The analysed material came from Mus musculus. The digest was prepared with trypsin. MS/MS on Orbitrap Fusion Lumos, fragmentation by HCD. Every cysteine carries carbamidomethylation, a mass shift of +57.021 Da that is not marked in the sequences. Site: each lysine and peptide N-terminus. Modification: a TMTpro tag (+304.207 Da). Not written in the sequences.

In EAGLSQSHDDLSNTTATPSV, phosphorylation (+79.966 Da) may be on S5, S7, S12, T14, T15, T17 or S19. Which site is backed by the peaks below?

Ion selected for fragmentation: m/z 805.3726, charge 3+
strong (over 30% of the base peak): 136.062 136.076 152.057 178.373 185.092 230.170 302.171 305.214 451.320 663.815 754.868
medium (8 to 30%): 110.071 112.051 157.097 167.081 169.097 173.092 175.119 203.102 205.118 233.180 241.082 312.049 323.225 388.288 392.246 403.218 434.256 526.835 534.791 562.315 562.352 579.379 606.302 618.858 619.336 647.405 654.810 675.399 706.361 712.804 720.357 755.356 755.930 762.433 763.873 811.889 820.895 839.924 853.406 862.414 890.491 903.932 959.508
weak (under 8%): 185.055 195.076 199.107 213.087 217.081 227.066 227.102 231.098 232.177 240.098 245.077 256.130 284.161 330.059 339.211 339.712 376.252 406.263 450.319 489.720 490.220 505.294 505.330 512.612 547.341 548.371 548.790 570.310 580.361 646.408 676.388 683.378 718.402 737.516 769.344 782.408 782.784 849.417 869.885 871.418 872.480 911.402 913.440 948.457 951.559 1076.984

The site turns out to be S7: EAGLSQS(+79.97)HDDLSNTTATPSV. Evidence: b5 at 762.433 and b6 at 890.491. Fits S7. Does not fit S5. S7 accounts for b10^2 at 712.804 and b11^2 at 769.344, which S12 cannot do. The site that agrees with b10^2 at 712.804, b11^2 at 769.344 and b13^2 at 869.885 is S7 and not T14.

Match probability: 95%
Assignments: y3 302.17, b10-H3PO4^2 663.82, cleaved tag 305.21, b13-H3PO4^2 820.90, b11-H3PO4^2 720.36, y2 205.12, b10^2 712.80, b9-H3PO4^2 606.30, b1 434.26, b3 562.32, b4 675.40, b7-H3PO4 959.51, b12-H3PO4^2 763.87, y4 403.22, immonium H 110.07, b6 890.49, a4 647.41, b5 762.43, b11^2 769.34, y3-H2O 284.16, a1 406.26, b2 505.29, b6-H2O 872.48, b8-H3PO4^2 548.79, b14-H3PO4^2 871.42, b13^2 869.89, b14-H2O^2 911.40